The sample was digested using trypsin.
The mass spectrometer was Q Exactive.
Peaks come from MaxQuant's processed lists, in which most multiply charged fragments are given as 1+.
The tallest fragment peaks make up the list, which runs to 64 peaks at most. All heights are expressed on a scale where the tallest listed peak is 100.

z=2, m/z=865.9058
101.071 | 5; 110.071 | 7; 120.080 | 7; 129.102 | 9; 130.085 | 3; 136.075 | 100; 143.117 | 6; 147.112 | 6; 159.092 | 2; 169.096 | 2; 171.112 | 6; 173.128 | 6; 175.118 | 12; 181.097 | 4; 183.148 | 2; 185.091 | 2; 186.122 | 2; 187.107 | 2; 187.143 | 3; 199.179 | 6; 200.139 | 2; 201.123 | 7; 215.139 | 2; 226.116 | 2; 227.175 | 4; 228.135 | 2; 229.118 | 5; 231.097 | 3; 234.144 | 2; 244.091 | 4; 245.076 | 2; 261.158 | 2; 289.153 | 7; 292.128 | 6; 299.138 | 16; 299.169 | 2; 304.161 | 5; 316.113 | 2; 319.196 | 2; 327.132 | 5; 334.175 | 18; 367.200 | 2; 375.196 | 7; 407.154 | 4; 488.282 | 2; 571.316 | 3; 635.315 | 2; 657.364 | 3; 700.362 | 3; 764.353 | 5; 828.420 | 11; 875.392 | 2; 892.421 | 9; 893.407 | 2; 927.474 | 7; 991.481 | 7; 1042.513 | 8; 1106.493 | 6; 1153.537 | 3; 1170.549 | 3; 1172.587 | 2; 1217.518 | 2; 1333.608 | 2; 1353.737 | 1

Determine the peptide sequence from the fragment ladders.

For the precursor at m/z 865.9058 in charge state 2+, the neutral mass is 1729.797 Da.

y ladder, starting at 19.018 for water plus a proton, read from the C-terminus:
y1 175.118: +156.100 = R
y2 304.161: +129.043 = E
y3 375.196: +71.035 = A
y4 488.282: +113.086 = L/I
y5 635.315: +147.033 = M(+15.99)
y6 764.353: +129.038 = E
y7 892.421: +128.068 = Q
y8 991.481: +99.060 = V
Remaining mass between the last y ion and MH+: 739.32 = an unread stretch

The b-ion series, read from the N-terminus, with a start of 1.007 (one proton):
b2 171.112: +170.105 = possibly A + V, or G + L/I (order not shown)
b3 334.175: +163.063 = Y

The complement of y 991.481 lies 406.16 from b 334.175: an unread stretch

Putting the steps together: (170.105 Da)Y(406.16 Da)VQEM(+15.99)LAER. This is not a full sequence. I and L are not distinguished.

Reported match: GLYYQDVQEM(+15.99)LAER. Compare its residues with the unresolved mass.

GL accounts for the 170.105 gap (calc. 170.106).
YQD accounts for the 406.16 gap (calc. 406.149).
Its calculated mass is 1729.798 Da, and the precursor gives 1729.797.

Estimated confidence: secure
Matched peaks:
136.075	Imm-Y
334.175	b3
299.138	internal-YY-CO
175.118	y1
828.420	y7-CH4SO
892.421	y7
1042.513	y9-CH4SO
991.481	y8
375.196	y3
292.128	internal-YQ
143.117	a2
171.112	b2
327.132	internal-YY
304.161	y2
764.353	y6
101.071	Imm-Q
244.091	internal-QD
407.154	internal-YQD
571.316	y5-CH4SO
700.362	y6-CH4SO
488.282	y4
228.135	internal-VQ
875.392	y7-NH3
200.139	internal-VQ-CO
635.315	y5